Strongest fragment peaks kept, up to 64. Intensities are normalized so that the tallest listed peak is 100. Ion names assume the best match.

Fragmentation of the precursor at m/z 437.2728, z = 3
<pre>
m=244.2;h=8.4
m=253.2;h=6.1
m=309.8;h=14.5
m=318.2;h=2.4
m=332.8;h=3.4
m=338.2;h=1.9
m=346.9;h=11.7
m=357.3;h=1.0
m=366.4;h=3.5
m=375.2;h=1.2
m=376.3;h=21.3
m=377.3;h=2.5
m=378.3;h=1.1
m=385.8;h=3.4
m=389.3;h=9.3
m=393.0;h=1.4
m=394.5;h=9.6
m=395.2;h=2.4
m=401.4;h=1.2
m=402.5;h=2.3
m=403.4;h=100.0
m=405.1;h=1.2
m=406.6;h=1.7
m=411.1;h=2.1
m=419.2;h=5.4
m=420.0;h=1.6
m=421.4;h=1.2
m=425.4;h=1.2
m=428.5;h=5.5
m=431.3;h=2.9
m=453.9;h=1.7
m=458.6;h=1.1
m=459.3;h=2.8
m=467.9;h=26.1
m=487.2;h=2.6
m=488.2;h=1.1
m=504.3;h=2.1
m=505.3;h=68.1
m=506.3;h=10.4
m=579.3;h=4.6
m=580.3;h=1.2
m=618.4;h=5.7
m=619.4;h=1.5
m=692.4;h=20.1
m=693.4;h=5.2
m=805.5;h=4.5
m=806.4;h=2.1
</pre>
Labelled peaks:
- 376.3: y1
- 505.3: y2
- 253.2: y2++
- 618.4: y3
- 309.8: y3++
- 366.4: y4++
- 579.3: b5
- 692.4: b6
- 346.9: b6++
- 805.5: b7
- 403.4: b7++
- 467.9: b8++
- 487.2: y2-H2O
- 394.5: b7-H2O++
- 377.3: y1 isotope
- 488.2: y2-H2O isotope
- 506.3: y2 isotope
- 580.3: b5 isotope
- 619.4: y3 isotope
- 693.4: b6 isotope
- 806.4: b7 isotope
Proposed peptide: VHLTQLLEK[+229.1629] - probable
Modified residues: a TMT 6/10/11-plex tag on K9
Elemental formula: C57[13C]4H105N14[15N]O16
Calculated monoisotopic mass: 1308.7968 Da
Precursor error: -0.2 ppm
Share of listed intensity explained: 82%
Bond coverage: 4 of 8
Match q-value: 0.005
Source protein: Phytanoyl-CoA hydroxylase-interacting protein-like (PHYHIPL, Q96FC7)
Residues: 164-172
Measured neutral mass: 1308.797 Da

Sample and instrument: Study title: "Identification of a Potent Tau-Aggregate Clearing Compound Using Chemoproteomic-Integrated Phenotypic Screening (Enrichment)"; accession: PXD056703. Sample organism: Homo sapiens. Recorded for this sample: strain: SH-SY5Y; material: cell lysate; extract: streptavidin enrichment of probe-labelled proteins. Protease: trypsin. Acquisition: CID on Orbitrap Fusion Lumos. Fragment tolerance: 0.5 m/z.